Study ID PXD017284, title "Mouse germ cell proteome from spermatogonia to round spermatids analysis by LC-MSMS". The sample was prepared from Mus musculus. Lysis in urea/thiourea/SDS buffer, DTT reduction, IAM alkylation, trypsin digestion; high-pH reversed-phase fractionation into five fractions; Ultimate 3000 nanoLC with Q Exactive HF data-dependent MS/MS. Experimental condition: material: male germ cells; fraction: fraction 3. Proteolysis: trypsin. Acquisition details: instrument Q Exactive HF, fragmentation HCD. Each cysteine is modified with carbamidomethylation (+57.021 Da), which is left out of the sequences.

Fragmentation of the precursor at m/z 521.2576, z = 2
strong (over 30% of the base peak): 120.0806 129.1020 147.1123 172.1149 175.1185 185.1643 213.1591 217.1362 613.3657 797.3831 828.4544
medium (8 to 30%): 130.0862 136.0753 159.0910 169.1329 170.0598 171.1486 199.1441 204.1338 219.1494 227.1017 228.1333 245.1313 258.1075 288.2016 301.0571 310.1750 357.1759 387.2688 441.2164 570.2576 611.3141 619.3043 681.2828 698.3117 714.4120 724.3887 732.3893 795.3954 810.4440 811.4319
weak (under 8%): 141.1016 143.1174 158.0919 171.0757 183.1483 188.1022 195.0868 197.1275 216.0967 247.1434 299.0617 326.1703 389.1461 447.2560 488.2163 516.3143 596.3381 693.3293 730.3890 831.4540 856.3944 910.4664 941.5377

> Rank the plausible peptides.
MIVQEMYK
Probability: 0.99
Not ruled out: none in contention

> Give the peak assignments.
y1-H2O 129.1020
y1-NH3 130.0862
Y immonium 136.0753
y1 147.1123
a2 217.1362
b2 245.1313
y2 310.1750
int VQE 357.1759
int QEM 389.1461
y3 441.2164
int VQEM 488.2163
y4 570.2576
y5-NH3 681.2828
y5 698.3117
y6 797.3831
y7 910.4664

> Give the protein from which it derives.
NCK-interacting protein with SH3 domain (Nckipsd, Q9ESJ4), residues 697 to 704.